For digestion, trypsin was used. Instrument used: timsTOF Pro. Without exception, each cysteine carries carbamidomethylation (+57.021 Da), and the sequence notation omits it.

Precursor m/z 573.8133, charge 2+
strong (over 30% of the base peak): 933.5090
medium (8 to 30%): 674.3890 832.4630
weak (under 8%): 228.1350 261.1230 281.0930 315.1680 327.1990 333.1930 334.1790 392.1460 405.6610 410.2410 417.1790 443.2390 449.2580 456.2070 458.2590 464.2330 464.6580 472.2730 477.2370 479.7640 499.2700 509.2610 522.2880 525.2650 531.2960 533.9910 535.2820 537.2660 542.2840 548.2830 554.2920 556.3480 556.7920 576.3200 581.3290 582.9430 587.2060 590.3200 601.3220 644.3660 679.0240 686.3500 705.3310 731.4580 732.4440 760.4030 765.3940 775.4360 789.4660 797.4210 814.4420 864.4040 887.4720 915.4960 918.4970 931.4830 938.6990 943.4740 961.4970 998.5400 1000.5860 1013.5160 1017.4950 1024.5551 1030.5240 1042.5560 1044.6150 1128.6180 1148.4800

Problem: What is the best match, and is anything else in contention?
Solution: NVTGTVIEWK [confident, 99%]

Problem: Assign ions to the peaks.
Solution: b3 at 315.1680; y2 at 333.1930; b5-NH3 at 456.2070; y8-H2O(2+) at 458.2590; b6-H2O at 554.2920; y5 at 674.3890; y6 at 775.4360; b8-NH3 at 797.4210; b8 at 814.4420; y7 at 832.4630; y8-H2O at 915.4960; y8 at 933.5090

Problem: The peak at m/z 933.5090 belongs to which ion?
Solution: What appears at m/z 933.5090 is y8, namely the last 8 residues (TGTVIEWK), charge 1+.

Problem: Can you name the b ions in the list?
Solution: b3 and b8.

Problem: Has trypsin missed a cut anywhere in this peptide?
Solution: No site was missed.

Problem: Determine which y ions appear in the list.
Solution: y2, y5, y6, y7 and y8.